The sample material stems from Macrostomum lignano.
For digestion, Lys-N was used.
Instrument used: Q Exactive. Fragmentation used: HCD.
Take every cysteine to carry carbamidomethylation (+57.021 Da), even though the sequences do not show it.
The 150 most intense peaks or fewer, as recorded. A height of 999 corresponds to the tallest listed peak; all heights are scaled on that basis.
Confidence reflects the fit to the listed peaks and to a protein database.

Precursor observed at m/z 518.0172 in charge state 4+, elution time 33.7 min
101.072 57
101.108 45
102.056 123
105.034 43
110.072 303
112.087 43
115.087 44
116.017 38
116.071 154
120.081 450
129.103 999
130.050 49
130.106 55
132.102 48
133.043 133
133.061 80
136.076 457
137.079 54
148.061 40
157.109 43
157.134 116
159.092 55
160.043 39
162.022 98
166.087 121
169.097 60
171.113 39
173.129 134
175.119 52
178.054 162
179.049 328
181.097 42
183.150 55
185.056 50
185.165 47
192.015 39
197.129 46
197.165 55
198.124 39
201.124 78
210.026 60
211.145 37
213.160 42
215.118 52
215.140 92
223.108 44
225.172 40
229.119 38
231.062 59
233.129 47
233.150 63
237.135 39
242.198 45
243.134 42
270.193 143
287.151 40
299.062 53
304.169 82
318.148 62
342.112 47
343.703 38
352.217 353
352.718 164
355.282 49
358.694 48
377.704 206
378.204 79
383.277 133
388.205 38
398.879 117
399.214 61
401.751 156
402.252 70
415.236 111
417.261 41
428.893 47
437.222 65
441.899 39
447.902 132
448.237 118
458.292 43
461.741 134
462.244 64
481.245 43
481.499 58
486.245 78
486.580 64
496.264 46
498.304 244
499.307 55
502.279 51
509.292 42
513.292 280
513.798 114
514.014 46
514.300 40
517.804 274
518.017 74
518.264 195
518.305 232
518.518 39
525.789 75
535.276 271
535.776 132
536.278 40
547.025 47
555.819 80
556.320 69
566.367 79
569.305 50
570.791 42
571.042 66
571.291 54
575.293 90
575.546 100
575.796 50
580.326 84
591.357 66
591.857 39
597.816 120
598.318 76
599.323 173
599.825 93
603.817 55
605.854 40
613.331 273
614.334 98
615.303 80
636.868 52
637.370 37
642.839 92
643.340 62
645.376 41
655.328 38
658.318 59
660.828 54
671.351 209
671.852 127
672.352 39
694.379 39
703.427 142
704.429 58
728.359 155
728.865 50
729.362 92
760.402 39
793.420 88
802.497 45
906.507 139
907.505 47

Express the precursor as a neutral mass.
By the relation M = (m/z − 1.00728) × 4, M is 2068.040 Da.

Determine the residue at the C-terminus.
Phenylalanine (F)

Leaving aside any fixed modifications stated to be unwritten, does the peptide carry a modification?
No modifications to list.

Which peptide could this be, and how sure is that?
RIIDDDGSKSLDRREFF, probability 0.99

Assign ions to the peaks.
101.108 imm(K), 102.056 imm(E), 112.087 imm(R-17), 120.081 imm(F), 166.087 y1, 242.198 a2, 270.193 b2, 355.282 a3, 377.704 y5^2, 378.204 y5^2 M+1, 383.277 b3, 428.893 y10^3, 447.902 y11^3, 448.237 y11^3 M+1, 486.245 y12^3, 486.580 y12^3 M+1, 498.304 b4, 499.307 b4 M+1, 518.017 parent^4, 535.276 y8^2, 535.776 y8^2 M+1, 536.278 y8^2 M+2, 599.323 y9^2, 599.825 y9^2 M+1, 613.331 b5, 614.334 b5 M+1, 642.839 y10^2, 643.340 y10^2 M+1, 671.351 y11^2, 671.852 y11^2 M+1, 672.352 y11^2 M+2, 728.359 b6, 729.362 b6 M+1

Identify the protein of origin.
HECT domain-containing protein (A0A1I8IK39), residues 1379 to 1395; the same sequence is also encoded elsewhere (other genes: 3).

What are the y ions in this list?
y1, y5, y8, y9, y10, y11 and y12.

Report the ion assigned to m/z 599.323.
The ion at m/z 599.323 is y9^2, corresponding to the last 9 residues (KSLDRREFF), charge 2+.